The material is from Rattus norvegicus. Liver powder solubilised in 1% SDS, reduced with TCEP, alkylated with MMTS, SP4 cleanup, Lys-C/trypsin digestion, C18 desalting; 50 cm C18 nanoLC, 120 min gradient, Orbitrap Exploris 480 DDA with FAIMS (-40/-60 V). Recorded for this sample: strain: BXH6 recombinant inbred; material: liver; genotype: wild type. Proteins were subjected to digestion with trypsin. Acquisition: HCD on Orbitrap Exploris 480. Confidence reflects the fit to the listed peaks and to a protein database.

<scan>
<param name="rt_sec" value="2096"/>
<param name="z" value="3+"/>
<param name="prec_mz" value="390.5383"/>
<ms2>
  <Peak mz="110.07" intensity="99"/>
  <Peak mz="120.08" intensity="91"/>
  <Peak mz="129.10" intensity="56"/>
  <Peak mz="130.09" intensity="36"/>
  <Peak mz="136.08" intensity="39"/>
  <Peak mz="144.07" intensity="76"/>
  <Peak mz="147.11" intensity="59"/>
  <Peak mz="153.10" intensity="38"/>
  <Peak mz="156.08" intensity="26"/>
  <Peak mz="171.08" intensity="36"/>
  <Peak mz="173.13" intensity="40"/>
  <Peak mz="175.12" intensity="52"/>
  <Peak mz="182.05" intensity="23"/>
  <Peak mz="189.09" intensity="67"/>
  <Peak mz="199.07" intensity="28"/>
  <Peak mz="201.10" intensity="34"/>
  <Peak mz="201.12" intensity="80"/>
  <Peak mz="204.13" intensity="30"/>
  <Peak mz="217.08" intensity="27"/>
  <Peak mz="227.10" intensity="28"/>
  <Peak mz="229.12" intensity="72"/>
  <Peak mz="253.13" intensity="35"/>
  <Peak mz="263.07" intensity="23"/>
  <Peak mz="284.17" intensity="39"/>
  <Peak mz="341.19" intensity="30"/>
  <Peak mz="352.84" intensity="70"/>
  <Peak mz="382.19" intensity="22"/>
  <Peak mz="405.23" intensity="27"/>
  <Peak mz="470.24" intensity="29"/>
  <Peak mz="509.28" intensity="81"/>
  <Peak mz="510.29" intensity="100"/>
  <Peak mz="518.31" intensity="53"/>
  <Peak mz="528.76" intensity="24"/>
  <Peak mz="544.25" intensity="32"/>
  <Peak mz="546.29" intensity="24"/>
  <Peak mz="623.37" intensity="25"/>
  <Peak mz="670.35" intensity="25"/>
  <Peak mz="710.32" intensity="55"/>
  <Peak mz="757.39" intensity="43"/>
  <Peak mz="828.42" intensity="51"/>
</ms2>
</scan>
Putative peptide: LPMASSLEHGK
Certainty: 0.99
Not ruled out: none
Mods: none | Monoisotopic mass: 1168.5910 Da | Precursor error: +1.7 ppm | Matched intensity: 30% | Cleavages seen: 8 of 10 | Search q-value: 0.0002 | Protein: Spectrin beta chain, non-erythrocytic 2 (Sptbn2, Q9QWN8) | Protein positions: 1508-1518 | Observed mass: 1168.593 Da
What each peak is:
110.07,imm H
129.10,y1-18
130.09,y1-17
147.11,y1
204.13,y2
341.19,y3
352.84,y10^3+
470.24,y4
528.76,y10^2+
670.35,y6
757.39,y7
828.42,y8